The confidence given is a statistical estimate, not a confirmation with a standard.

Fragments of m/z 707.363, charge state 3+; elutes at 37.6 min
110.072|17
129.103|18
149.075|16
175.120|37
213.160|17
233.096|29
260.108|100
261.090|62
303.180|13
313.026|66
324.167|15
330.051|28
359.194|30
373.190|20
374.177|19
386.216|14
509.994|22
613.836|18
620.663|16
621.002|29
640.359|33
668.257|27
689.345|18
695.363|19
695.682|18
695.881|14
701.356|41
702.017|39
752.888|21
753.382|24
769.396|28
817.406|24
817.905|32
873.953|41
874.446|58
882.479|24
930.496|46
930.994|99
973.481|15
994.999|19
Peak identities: {"175.12": "y1", "640.36": "y5", "769.40": "y6", "882.48": "y7", "695.36": "y11^2", "752.89": "y12^2", "817.41": "y13^2", "873.95": "y14^2", "930.50": "y15^2", "620.66": "y15^3", "260.11": "b2", "373.19": "b3", "701.36": "p-NH3^3", "110.07": "Imm-H", "621.00": "y15^3 isotope", "817.91": "y13^2 isotope", "930.99": "y15^2 isotope"}
Proposed peptide: MQILEDHNKQLESQLHR as its M+1 isotope
Confidence in the match: low
Lower-ranked matches: MQ[Deamidated]ILEDHNKQLESQLHR, very low
The extra dalton could be deamidation or an isotope peak.
Neutral mass: 2119.067 Da (M+1 peak)

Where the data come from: The sample originates from Homo sapiens. Proteolytic enzyme: trypsin. Fragmented using HCD.